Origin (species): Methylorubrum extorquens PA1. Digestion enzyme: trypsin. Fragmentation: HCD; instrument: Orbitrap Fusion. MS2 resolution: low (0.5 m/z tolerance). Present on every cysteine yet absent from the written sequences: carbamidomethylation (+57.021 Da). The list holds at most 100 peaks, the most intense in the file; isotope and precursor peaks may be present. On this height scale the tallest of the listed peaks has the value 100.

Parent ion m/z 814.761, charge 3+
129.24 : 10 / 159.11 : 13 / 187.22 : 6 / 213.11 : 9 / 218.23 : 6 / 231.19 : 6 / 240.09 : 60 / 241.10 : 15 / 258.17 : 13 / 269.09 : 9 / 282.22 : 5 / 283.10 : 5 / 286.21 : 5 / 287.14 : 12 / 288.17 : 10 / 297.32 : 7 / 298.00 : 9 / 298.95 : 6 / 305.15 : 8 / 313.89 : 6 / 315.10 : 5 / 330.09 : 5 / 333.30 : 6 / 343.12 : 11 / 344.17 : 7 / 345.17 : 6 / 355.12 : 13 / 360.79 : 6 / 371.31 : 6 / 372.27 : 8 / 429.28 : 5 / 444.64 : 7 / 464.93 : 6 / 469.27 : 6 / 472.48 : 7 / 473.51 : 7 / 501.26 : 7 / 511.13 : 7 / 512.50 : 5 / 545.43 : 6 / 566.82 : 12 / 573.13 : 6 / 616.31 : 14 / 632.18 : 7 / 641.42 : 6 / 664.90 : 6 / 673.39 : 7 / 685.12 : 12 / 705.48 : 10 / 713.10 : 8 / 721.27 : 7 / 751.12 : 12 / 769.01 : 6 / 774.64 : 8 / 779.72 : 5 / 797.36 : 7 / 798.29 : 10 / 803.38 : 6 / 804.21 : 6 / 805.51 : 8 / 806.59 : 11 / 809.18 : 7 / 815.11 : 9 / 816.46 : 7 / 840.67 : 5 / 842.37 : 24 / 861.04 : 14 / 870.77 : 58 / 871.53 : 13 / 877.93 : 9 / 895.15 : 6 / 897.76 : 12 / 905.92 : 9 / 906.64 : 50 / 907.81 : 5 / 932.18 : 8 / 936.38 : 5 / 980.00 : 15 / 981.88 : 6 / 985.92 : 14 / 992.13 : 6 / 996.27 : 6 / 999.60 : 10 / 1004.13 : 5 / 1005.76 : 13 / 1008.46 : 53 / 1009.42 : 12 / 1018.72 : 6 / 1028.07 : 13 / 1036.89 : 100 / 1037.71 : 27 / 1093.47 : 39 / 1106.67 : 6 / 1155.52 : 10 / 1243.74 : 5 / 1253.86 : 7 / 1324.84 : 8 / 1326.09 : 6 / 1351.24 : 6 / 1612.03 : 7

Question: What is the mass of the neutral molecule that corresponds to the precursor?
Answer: With 1.00728 as the proton mass, (m/z − 1.00728) × 3 = 2441.261 Da.

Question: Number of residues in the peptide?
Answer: 24 residues.

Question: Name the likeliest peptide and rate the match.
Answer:
  GTVIGGFAGATADAFTLFERLEAK (confident, 99%)

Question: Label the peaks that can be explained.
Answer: 129.24 -> y1-H2O; 159.11 -> b2; 218.23 -> y2; 240.09 -> b3-H2O; 258.17 -> b3; 371.31 -> b4; 616.31 -> y5; 806.59 -> y14 2+; 842.37 -> y15 2+; 870.77 -> y16 2+; 905.92 -> y17 2+; 980.00 -> y18 2+; 992.13 -> b20 2+; 1005.76 -> y8; 1008.46 -> y19 2+; 1036.89 -> y20 2+; 1093.47 -> y21 2+; 1106.67 -> y9; 1253.86 -> y10; 1324.84 -> y11; 1612.03 -> y14

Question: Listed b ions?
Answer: b2, b3, b4 and b20.